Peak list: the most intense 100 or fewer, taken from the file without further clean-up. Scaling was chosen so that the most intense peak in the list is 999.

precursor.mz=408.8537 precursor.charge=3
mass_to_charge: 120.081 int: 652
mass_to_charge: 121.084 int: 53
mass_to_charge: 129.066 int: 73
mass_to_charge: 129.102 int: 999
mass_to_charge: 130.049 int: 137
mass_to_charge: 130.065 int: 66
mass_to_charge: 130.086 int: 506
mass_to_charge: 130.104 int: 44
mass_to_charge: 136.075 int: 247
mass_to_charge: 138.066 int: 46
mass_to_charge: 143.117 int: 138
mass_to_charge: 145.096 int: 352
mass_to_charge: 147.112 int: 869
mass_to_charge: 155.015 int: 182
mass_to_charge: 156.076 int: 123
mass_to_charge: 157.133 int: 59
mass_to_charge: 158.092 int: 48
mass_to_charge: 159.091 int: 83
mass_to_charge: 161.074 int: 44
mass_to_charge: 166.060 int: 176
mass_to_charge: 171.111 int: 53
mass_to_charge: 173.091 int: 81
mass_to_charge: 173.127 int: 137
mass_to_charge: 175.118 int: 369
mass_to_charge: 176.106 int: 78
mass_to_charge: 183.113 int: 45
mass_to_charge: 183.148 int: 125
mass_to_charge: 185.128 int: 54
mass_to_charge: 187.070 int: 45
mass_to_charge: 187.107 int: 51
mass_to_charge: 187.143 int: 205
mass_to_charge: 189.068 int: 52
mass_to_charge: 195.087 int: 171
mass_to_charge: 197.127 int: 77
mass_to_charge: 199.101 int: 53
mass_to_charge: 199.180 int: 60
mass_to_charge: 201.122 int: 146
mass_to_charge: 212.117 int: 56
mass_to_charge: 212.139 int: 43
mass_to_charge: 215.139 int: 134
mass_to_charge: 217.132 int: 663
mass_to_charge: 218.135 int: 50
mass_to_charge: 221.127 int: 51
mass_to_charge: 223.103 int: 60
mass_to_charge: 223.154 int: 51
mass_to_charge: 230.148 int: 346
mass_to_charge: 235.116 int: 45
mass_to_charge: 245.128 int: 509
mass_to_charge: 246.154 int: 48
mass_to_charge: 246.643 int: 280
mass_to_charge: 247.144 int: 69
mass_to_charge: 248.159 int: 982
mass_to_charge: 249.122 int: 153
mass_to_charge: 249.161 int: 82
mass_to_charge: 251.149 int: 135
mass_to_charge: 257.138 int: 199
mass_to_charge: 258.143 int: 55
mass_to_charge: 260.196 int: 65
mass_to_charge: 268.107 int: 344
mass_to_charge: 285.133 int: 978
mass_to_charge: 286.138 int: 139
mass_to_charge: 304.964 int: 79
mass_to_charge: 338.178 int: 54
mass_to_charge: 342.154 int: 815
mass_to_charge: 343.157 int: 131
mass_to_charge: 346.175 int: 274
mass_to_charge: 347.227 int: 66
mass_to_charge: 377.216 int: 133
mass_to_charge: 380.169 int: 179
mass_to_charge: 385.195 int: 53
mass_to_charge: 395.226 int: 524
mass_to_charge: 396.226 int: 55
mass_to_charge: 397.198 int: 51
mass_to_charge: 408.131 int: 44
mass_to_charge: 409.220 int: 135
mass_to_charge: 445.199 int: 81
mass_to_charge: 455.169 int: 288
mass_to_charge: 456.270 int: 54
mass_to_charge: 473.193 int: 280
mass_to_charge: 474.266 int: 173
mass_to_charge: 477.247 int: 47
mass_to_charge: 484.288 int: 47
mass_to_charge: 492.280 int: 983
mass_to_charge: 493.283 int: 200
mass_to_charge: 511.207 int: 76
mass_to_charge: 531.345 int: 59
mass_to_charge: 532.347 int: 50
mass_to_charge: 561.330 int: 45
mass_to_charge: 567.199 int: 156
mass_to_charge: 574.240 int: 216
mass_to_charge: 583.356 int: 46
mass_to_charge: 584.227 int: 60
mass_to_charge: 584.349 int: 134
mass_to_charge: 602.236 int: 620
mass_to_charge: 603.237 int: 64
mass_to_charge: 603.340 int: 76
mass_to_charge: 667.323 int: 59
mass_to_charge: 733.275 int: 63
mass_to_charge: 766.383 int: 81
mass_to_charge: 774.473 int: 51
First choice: FHGMEMPFTK
Estimated confidence: near certain
Not ruled out: nothing close
Monoisotopic mass: 1223.5467 Da | Error: -6.1 ppm | Matched intensity: 68% | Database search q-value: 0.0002 | Protein: Choline/ethanolamine kinase (Chkb, O55229) | Location: 174-183 | Observed mass: 1223.539 Da
Labelled peaks: 147.112: y1 +K; 248.159: y2 +T; 395.226: y3 +F; 492.280: y4 +P; 246.643: y4²⁺; 285.133: b2 +FH; 342.154: b3 +G; 473.193: b4 +M; 602.236: b5 +E; 733.275: b6 +M; 129.102: y1-H2O; 130.086: y1-NH3; 230.148: y2-H2O; 377.216: y3-H2O; 474.266: y4-H2O; 584.227: b5-H2O; 257.138: a2; 445.199: a4; 574.240: a5; 161.074: internal GM-CO; 189.068: internal GM; 195.087: internal HG; 217.132: internal PF-CO; 221.127: internal FT-CO; 245.128: internal PF; 249.122: internal FT; 346.175: internal PFT; 455.169: internal HGME; 120.081: imm. F; 121.084: imm. F+i; 218.135: internal PF-CO+i; 247.144: y4²⁺+i; 249.161: y2+i; 258.143: a2+i; 286.138: b2+i; 343.157: b3+i; 396.226: y3+i; 493.283: y4+i; 603.237: b5+i

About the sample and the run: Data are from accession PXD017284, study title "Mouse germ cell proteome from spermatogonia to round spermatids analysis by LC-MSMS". Species: Mus musculus. Sample conditions: material: male germ cells; fraction: fraction 4. Digest: trypsin. Fragment spectra were generated by HCD and measured on Q Exactive HF.